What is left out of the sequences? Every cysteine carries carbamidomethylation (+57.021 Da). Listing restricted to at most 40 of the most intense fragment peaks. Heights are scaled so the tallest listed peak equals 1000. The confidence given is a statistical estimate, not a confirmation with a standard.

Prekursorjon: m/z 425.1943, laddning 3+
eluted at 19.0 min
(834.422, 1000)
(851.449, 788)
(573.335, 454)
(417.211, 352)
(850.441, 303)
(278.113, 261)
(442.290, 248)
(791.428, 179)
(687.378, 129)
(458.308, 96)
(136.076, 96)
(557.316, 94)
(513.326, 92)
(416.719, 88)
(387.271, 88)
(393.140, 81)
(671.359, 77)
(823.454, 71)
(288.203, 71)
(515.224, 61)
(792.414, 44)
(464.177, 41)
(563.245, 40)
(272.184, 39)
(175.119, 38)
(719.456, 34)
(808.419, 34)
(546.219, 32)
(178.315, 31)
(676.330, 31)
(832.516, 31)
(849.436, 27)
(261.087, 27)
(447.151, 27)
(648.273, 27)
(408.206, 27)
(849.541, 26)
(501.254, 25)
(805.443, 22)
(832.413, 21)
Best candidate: MIAAMHEDEAR
Posterior probability: 60%
Could also be: none found
Precursor neutral mass: 1272.561 Da
Fragment assignments:
175.12: y1
515.22: y9^2
563.25: y10-17^2
Likely co-fragmented peptide: YNDAVIR (2+, m/z 425.73): b2 278.11, y2 288.20, y3 387.27, b3 393.14, y4 458.31, b4 464.18, y5 573.34, b6 676.33, y6 687.38

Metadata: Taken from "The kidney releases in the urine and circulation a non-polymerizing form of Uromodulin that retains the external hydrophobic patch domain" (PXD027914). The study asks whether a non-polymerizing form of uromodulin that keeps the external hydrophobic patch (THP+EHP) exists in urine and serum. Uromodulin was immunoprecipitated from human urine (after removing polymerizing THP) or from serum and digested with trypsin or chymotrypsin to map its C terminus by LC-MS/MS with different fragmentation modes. Peptides were produced with trypsin as the protease. Acquired with EThcD fragmentation.